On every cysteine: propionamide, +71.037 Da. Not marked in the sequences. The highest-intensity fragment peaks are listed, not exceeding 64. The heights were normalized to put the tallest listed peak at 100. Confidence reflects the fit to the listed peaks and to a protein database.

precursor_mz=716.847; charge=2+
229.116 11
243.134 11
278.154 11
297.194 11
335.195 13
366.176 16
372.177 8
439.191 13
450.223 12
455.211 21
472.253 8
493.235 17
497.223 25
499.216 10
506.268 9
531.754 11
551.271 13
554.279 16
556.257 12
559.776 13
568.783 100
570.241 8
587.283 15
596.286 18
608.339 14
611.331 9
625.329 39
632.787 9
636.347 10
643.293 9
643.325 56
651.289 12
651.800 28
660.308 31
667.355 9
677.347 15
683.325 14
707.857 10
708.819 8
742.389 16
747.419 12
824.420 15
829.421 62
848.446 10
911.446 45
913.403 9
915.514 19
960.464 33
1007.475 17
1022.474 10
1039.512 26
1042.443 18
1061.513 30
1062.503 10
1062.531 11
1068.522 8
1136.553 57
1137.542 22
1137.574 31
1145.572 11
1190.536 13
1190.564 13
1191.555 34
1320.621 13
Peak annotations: 278.154 y2 +MK; 506.268 y4 +DI; 643.325 y5 +H; 742.389 y6 +V; 829.421 y7 +S; 960.464 y8 +M; 1061.513 y9 +T; 1190.564 y10 +E; 660.308 y11++ +E; 243.134 b2 +IE; 372.177 b3 +E; 1042.443 b9; 651.289 y11-H2O++; 651.800 y11-NH3++; 455.211 b4-H2O; 1137.542 b10-H2O; 366.176 int HDI; 439.191 int SVHD
Rank 1: IEETMSVHDIMK
Match confidence: 99%
Next best: -
PTMs: none | Explained intensity: 34% | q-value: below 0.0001 | Measured neutral mass: 1431.679 Da | Residues the ladder does not order: M11-K12

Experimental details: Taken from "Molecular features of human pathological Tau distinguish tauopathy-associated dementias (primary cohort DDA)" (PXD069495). The sample analysed here came from Homo sapiens. Sample details: material: cerebral cortex; clinical group: chronic traumatic encephalopathy; extract: sarkosyl-insoluble fraction. Proteins were subjected to digestion with trypsin. Spectrometer: timsTOF Pro.